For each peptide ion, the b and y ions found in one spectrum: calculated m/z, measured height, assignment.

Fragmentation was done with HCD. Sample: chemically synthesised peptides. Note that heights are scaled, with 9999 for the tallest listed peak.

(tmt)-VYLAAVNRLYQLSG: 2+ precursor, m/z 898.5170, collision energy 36
163.0713   700 <y2> | 329.2386   9999 <b1> | 492.3019   6601 <b2> | 558.8400   1899 <b8²⁺> | 605.3860   3999 <b3> | 676.4232   3899 <b4> | 747.4603   4499 <b5> | 760.9430   2500 <b11²⁺>
817.4850   1500 <b12²⁺> | 846.5287   2300 <b6> | 861.0010   900 <b13²⁺> | 950.5054   900 <y8> | 960.5716   700 <b7> | 1049.5739   900 <y9> | 1120.6110   1700 <y10> | 1191.6481   2700 <y11>
1304.7321   2099 <y12> | 1467.7954   3501 <y13>

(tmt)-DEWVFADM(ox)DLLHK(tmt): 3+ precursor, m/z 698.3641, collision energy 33
257.1710   7201 <y2²⁺> | 313.7130   1999 <y3²⁺> | 345.1971   600 <b1> | 370.2550   1600 <y4²⁺> | 376.2757   5800 <y1> | 427.7685   600 <y5²⁺> | 474.2397   1000 <b2> | 501.2862   1500 <y6²⁺>
513.3347   9999 <y2> | 558.7997   400 <y7²⁺> | 594.3182   300 <y8²⁺> | 626.4187   3501 <y3> | 660.3190   1800 <b3> | 667.8524   400 <y9²⁺> | 717.3867   200 <y10²⁺> | 739.5027   600 <y4>
759.3875   4699 <b4> | 810.4263   100 <y11²⁺> | 854.5297   600 <y5> | 859.4083   200 <b12²⁺> | 906.4559   1999 <b5> | 977.4930   1300 <b6> | 1092.5199   1200 <b7> | 1116.5920   100 <y7>
1354.5823   600 <b9> | 1467.6664   200 <b10> | 1580.7504   100 <b11>

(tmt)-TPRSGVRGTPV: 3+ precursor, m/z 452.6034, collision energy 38
215.1390   9999 <y2> | 292.6895   2245 <b3²⁺> | 316.1867   102 <y3> | 331.2179   3264 <b1> | 336.2055   204 <b4²⁺> | 364.7163   306 <b5²⁺> | 414.2505   1224 <b6²⁺> | 492.3010   306 <b7²⁺>
513.2961   2142 <y10²⁺> | 520.8118   204 <b8²⁺> | 529.3093   408 <y5> | 571.3356   102 <b9²⁺> | 685.3992   510 <y7> | 772.4312   1224 <y8>